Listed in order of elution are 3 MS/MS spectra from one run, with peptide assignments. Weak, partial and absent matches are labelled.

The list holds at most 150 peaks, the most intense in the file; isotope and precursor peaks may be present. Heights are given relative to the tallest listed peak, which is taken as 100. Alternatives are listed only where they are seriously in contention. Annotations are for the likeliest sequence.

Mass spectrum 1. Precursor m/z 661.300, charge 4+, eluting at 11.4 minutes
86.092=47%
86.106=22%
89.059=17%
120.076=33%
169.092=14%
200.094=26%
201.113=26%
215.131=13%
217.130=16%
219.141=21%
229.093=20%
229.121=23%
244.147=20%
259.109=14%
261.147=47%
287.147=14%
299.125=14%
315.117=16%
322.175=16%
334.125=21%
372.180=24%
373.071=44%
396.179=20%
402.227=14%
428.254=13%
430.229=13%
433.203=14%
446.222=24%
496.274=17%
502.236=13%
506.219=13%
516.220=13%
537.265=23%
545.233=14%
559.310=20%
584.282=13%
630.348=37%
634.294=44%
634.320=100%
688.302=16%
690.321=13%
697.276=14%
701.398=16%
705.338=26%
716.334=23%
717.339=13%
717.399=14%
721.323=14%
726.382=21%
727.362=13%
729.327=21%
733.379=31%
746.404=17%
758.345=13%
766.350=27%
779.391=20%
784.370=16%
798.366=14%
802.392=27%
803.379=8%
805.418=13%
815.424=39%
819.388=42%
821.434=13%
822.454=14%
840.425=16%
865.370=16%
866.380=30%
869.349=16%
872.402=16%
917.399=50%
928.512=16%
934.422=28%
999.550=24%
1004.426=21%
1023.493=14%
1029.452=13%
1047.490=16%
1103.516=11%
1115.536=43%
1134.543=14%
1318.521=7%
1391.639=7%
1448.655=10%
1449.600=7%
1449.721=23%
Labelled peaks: 537.265 -> y5; 634.320 -> y6 +P; 819.388 -> y8 +NA; 934.422 -> y9 +D; 1047.490 -> y10 +I; 1115.536 -> b10; 1391.639 -> b12 +FE; 1448.655 -> b13 +G; 798.366 -> b14(2+) +F; 917.399 -> y9-NH3
First choice: AQN(+0.98)DDKLTIDFEGFIDNAPFEGGK
Confidence: 55%
Could also be: AQ(+0.98)NDDKLTIDFEGFIDNAPFEGGK, 30%; none of these, 15%
The site of the modification is ambiguous.

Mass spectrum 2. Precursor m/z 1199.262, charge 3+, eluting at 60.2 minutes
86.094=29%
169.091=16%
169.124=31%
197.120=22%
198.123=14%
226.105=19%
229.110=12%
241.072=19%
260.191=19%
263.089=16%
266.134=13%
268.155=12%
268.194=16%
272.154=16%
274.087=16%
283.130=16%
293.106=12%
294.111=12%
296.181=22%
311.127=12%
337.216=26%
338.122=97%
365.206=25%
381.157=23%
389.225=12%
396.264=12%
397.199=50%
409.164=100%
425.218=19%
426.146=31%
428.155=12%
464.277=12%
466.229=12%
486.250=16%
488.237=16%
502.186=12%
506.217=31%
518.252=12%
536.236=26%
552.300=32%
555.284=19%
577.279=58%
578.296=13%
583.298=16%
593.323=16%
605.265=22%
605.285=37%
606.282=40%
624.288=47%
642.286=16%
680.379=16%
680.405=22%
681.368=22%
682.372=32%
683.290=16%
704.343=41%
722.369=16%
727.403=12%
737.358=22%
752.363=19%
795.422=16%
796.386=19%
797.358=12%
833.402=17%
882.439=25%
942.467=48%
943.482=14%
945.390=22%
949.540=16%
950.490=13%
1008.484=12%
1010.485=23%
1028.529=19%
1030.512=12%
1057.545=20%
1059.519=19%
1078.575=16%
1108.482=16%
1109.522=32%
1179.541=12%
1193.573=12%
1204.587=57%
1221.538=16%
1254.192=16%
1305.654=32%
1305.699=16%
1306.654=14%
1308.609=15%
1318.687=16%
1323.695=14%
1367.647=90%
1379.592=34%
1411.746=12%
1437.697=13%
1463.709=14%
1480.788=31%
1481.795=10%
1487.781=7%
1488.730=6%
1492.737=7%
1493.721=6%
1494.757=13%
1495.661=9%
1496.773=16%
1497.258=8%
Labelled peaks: 552.300 -> y4; 680.405 -> y5 +K; 795.422 -> y6 +D; 1204.587 -> y9 +FDF; 1367.647 -> y10 +Y; 409.164 -> b4; 506.217 -> b5 +P; 605.285 -> b6 +V; 833.402 -> b8 +VE; 1463.709 -> y11-NH3; 536.236 -> internal-DKYE; 593.323 -> internal-PAPVVE; 682.372 -> internal-PVVEEK; 86.094 -> L/I immonium
First choice: Q(-17.03)EPAPVVEEKPAVESGTIIASIYFDFDKYEIK
Confidence: 30%
Could also be: none of these, 70%

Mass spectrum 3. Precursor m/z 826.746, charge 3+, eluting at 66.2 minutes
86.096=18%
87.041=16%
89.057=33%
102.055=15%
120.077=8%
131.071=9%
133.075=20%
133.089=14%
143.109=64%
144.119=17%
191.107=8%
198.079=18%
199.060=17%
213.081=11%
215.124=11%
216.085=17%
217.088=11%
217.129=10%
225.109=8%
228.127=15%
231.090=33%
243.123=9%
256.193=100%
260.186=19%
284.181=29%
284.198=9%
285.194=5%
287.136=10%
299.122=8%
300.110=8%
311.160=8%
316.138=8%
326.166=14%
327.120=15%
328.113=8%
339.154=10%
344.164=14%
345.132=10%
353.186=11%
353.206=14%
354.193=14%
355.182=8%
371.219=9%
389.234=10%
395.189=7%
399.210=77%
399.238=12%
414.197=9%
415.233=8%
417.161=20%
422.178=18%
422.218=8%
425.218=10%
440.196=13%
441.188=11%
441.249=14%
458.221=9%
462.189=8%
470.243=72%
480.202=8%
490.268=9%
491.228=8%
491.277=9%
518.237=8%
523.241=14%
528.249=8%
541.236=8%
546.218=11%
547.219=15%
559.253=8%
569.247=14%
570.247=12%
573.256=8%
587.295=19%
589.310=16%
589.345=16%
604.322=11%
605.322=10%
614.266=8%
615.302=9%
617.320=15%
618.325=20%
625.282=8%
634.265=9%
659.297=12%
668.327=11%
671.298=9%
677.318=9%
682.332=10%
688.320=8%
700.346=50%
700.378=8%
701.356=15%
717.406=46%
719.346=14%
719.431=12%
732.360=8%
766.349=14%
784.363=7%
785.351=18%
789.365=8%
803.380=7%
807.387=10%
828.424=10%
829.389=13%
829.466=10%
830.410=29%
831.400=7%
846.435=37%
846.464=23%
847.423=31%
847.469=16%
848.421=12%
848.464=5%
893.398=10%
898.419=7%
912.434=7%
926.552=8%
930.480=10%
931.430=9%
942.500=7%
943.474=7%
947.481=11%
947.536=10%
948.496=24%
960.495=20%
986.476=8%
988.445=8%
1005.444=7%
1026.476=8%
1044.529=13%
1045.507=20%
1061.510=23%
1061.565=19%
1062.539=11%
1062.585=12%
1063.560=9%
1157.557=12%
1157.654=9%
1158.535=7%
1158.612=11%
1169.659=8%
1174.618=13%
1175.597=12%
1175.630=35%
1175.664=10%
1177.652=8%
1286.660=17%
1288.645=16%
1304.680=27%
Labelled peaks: 389.234 -> y3 +ELK; 604.322 -> y5 +NT; 717.406 -> y6 +L; 846.464 -> y7 +E; 947.481 -> y8 +T; 1061.565 -> y9 +N; 1174.618 -> y10 +L; 732.360 -> y19(3+); 284.198 -> b2 +(+57.02)-IL; 617.320 -> b5 +DAF; 847.423 -> b7 +TE; 960.495 -> b8 +L; 1175.597 -> b10 +NT; 587.295 -> y5-NH3; 700.378 -> y6-NH3; 828.424 -> y7-H2O; 930.480 -> y8-NH3; 1044.529 -> y9-NH3; 1286.660 -> y11-NH3; 829.389 -> b7-H2O; 942.500 -> b8-H2O; 1157.557 -> b10-H2O; 1158.535 -> b10-NH3; 371.219 -> a3; 86.096 -> L/I immonium; 102.055 -> E immonium; 120.077 -> F immonium; 847.469 -> y7 iso1; 848.421 -> b7 iso1
First choice: (+57.02)-ILDAFTELNTELNTELNTELK
Confidence: 65%
Could also be: none of these, 35%

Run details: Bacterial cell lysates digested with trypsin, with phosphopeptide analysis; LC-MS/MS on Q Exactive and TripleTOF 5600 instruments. Sample details: organism: Helicobacter pylori. Protease used: trypsin.